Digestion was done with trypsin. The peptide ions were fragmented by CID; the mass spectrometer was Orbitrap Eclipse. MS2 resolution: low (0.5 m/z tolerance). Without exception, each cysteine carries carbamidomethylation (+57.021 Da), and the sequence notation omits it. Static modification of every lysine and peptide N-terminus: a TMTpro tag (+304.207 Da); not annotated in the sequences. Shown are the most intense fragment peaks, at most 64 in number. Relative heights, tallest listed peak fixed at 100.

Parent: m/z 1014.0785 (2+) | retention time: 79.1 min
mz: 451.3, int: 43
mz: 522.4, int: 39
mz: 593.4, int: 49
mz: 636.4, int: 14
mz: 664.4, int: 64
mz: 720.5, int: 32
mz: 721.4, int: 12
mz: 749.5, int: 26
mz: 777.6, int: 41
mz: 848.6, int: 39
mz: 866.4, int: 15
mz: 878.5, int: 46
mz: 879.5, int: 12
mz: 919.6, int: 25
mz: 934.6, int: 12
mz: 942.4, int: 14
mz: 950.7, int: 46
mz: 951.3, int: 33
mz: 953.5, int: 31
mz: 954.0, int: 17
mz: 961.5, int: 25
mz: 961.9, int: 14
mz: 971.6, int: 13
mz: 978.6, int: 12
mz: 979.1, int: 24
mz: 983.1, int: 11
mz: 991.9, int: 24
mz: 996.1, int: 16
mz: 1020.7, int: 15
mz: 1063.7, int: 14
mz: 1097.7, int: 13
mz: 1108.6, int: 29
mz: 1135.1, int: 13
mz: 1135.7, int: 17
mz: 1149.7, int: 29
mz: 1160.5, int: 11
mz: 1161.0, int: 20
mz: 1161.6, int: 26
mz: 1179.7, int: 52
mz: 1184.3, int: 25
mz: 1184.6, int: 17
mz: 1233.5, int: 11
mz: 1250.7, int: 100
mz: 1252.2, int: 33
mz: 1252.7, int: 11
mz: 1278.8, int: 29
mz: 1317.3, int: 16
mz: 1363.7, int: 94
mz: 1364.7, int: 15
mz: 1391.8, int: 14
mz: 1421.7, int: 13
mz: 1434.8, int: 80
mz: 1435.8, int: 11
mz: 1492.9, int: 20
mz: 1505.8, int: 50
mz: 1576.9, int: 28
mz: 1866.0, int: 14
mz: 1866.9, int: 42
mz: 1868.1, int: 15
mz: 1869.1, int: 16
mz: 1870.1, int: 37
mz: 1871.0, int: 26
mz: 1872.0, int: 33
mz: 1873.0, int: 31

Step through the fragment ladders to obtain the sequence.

With m/z 1014.0785 and charge 2+, the precursor has a neutral mass of 2026.142 Da.

y series, read from the C-terminus, beginning at water plus a proton (19.018):
y1 451.3: +432.3 = K(+304.21)
y2 522.4: +71.1 = A
y3 593.4: +71.0 = A
y4 664.4: +71.0 = A
y5 777.6: +113.2 = L/I
y6 848.6: +71.0 = A
y7 919.6: +71.0 = A
y8 1020.7: +101.1 = T
y9 1149.7: +129.0 = E
y10 1278.8: +129.1 = E
y11 1391.8: +113.0 = L/I
y12 1492.9: +101.1 = T
Mass difference, last y ion to MH+: 534.2 = a gap, perhaps D + D, or E + T, or M + V, after taking off the terminal +304.21

b fragments, read from the N-terminus, starting with one proton (1.007):
b ion 636.4: +635.4 = a gap of unknown composition
b ion 749.5: +113.1 = L/I
b ion 878.5: +129.0 = E
b ion 1108.6: +230.1 = a gap, perhaps D + D, or E + T, or M + V
b ion 1179.7: +71.1 = A
b ion 1250.7: +71.0 = A
b ion 1363.7: +113.0 = L/I
b ion 1434.8: +71.1 = A
b ion 1505.8: +71.0 = A
b ion 1576.9: +71.1 = A
From the last b ion up to MH+ less water: 432.2 = K(+304.21)

Combined: [534.2 Da]TLEETAALAAAK. These steps give only the mass of each gap. Mass does not tell L from I, so L stands for either.

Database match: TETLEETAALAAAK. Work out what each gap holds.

534.2: (+304.21)-TE, 534.297 by calculation
The peptide's calculated mass is 2026.144 Da.

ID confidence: 99%
Labelled peaks: 451.3 y1; 522.4 y2; 593.4 y3; 636.4 b3; 664.4 y4; 749.5 b4; 777.6 y5; 848.6 y6; 878.5 b5; 879.5 b5 13C; 919.6 y7; 1020.7 y8; 1108.6 b7; 1149.7 y9; 1161.6 b8-H2O; 1179.7 b8; 1250.7 b9; 1278.8 y10; 1363.7 b10; 1364.7 b10 13C; 1391.8 y11; 1434.8 b11; 1435.8 b11 13C; 1492.9 y12; 1505.8 b12; 1576.9 b13